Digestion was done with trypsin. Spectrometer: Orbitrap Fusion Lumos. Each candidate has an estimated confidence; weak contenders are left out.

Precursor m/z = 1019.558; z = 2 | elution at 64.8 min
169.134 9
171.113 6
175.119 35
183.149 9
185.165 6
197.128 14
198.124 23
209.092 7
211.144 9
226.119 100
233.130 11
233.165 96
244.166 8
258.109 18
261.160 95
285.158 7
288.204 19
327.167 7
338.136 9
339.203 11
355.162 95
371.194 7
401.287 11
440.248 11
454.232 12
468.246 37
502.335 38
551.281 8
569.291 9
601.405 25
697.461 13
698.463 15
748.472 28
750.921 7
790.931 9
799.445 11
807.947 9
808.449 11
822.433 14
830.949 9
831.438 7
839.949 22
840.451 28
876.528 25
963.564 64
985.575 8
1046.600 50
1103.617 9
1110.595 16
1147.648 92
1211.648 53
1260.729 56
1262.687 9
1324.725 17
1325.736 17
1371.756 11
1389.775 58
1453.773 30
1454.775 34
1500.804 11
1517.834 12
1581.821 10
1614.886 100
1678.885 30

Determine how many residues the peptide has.
It contains 17 residues.

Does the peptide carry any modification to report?
Yes, modified as follows: oxidation on M9.

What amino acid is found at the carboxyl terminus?
R = arginine.

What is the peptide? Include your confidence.
FLVPQELTM[Oxidation]SQFVTIIR
Reliability: 99%

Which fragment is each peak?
{"1614.89": "y14-CH4SO+", "233.17": "a2+", "355.16": "internal PQE", "261.16": "b2+", "1147.65": "y10-CH4SO+", "963.56": "y8+", "1389.78": "y12-CH4SO+", "1260.73": "y11-CH4SO+", "1211.65": "y10+", "1046.60": "y9-CH4SO+", "502.34": "y4+", "468.25": "internal PQEL", "175.12": "y1+", "1454.78": "y12+ iso1", "1453.77": "y12+", "1678.89": "y14+", "748.47": "y6+", "840.45": "y14++ iso1", "876.53": "y7+", "601.41": "y5+", "839.95": "y14++", "288.20": "y2+", "1325.74": "y11+ iso1", "1324.73": "y11+", "1110.60": "y9+", "1517.83": "y13-CH4SO+", "454.23": "internal VPQE", "401.29": "y3+", "808.45": "y14-CH4SO++ iso1", "1581.82": "y13+", "569.29": "internal PQELT", "830.95": "y14-H2O++", "807.95": "y14-CH4SO++", "831.44": "y14-NH3++", "371.19": "internal QEL"}

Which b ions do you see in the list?
b2.

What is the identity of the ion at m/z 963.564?
What appears at m/z 963.564 is y8+, namely the last 8 residues (SQFVTIIR), charge 1+.